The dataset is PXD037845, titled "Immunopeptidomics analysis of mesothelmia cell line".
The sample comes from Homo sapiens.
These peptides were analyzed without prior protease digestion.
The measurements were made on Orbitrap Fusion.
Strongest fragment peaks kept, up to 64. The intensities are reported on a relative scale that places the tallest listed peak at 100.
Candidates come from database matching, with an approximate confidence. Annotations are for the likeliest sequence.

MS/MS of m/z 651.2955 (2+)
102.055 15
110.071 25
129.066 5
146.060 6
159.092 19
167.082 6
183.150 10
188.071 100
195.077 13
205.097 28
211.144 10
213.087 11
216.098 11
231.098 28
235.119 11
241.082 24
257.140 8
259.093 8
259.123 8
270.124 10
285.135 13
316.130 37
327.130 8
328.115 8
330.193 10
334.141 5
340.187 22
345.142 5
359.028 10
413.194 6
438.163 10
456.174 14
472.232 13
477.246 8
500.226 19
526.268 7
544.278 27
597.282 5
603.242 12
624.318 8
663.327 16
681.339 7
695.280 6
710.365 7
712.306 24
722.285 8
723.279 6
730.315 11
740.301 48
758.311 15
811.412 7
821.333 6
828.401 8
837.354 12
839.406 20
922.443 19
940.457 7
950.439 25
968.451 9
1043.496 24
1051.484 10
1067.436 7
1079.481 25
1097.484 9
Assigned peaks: 205.10 y1; 334.14 y2; 544.28 y4; 681.34 y5; 828.40 y6; 1043.50 y8; 259.09 b2; 758.31 b6; 968.45 b8; 1097.48 b9; 316.13 y2-H2O; 526.27 y4-H2O; 663.33 y5-H2O; 241.08 b2-H2O; 328.12 b3-H2O; 456.17 b4-H2O; 603.24 b5-H2O; 740.30 b6-H2O; 837.35 b7-H2O; 950.44 b8-H2O; 1079.48 b9-H2O; 102.06 a1; 231.10 a2; 730.32 a6; 940.46 a8; 183.15 internal-PL-CO; 211.14 internal-PL; 216.10 internal-SQ; 235.12 internal-HP; 257.14 internal-FH-CO; 285.14 internal-FH; 327.13 internal-ESQ-H2O; 340.19 internal-PLE; 345.14 internal-ESQ; 413.19 internal-QFH; 477.25 internal-HPLE; 500.23 internal-SQFH; 110.07 imm. H; 159.09 imm. W
Best hit: EESQFHPLEW
Confidence: near certain, 99%
Modified residues: none
Molecular formula: C60H80N14O19
Backbone bonds with an ion: 6 of 9
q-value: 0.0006
Taxon: Homo sapiens
Observed mass: 1300.576 Da